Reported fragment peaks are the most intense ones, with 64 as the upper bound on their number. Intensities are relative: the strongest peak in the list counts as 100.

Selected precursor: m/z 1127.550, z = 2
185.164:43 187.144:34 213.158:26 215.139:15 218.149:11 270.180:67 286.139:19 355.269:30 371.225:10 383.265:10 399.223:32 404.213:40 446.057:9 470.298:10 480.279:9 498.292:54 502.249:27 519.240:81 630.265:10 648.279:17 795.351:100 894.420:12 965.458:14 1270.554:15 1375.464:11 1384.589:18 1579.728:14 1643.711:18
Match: VLGIDLGTTNSAMSVFEN[+0.9840]GEAK
Conf.: high
Modifications: deamidation on N18; Formula: C96H156N24O36S; Share of listed intensity explained: 82%; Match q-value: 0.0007; Measured neutral mass: 2253.085 Da; Order not shown by the fragments: V1-L2, G7-T9, S11-S14, G19-E20, A21-K22
Fragment matches: 218.149 y2; 404.213 y4; 519.240 y5; 648.279 y6; 795.351 y7; 894.420 y8; 1270.554 y12; 1384.589 y13; 1643.711 y16; 213.158 b2; 270.180 b3; 383.265 b4; 498.292 b5; 630.265 y6-H2O; 480.279 b5-H2O; 185.164 a2; 355.269 a4; 470.298 a5; 286.139 int GID; 399.223 int LGID

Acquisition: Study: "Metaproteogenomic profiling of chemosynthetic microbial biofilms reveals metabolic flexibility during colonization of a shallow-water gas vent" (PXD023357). Sample details: organism: microbial mat metagenome (Epsilon- and Gammaproteobacteria); material: filamentous microbial biofilm; setting: shallow-water marine gas vent, about 3 m depth; extract: total protein, Laemmli buffer and urea, in-gel trypsin digest; method: label-free nanoLC-MS/MS, C18, Q Exactive HF, data-dependent acquisition. The peptides result from digestion with trypsin.